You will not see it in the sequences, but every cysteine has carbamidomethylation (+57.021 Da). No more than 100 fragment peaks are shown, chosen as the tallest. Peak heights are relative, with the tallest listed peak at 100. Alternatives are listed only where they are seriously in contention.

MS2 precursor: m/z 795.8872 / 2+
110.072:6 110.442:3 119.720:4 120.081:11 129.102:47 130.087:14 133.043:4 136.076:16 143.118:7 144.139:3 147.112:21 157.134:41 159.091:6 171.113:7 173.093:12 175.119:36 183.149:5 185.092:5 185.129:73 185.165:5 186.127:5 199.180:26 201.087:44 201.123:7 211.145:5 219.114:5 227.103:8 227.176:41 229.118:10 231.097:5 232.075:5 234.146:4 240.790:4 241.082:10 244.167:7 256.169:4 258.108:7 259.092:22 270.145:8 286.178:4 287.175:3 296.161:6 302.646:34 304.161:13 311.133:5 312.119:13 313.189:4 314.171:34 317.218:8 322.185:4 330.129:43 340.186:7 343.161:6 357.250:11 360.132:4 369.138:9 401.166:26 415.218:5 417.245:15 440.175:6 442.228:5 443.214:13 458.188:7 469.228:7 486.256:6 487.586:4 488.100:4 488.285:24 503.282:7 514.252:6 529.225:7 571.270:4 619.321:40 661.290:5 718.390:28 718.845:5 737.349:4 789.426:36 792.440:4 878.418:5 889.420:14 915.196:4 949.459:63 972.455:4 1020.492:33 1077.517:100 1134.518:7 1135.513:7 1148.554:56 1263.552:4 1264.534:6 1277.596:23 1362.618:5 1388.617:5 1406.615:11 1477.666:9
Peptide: LAEEAGACAVMALER
Reliability: low, 50%
Other candidates: IAEEAGACAVMALER, low, 50%
Peaks accounted for (top candidate): imm C(cam) = 133.043, int. AV-CO = 143.118, a2 = 157.134, int. AV = 171.113, int. AE-CO = 173.093, y1 = 175.119, b2 = 185.129, int. AE = 201.087, int. EE-CO = 231.097, int. AC = 232.075, int. EE-H2O = 241.082, int. EAG = 258.108, int. EE = 259.092, a3 = 286.178, b3-H2O = 296.161, y2 = 304.161, int. AEE-H2O = 312.119, b3 = 314.171, int. AEE = 330.129, int. AGAC = 360.132, int. AEEA = 401.166, a4 = 415.218, y3 = 417.245, b4 = 443.214, a5 = 486.256, y4 = 488.285, b5 = 514.252, b6 = 571.270, y5 = 619.321, y6 = 718.390, y7 = 789.426, y8 = 949.459, b10 = 972.455, y9 = 1020.492, y10 = 1077.517, y11 = 1148.554, y12 = 1277.596, y13-H2O = 1388.617, y14 = 1477.666

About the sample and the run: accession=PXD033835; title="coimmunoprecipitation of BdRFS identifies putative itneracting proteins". Derived from Brachypodium distachyon. Experimental condition: material: leaf; health: healthy; extract: co-immunoprecipitation eluate, in-gel trypsin digest. The protease used was trypsin. MS2 spectra: HCD, acquired on Q Exactive HF.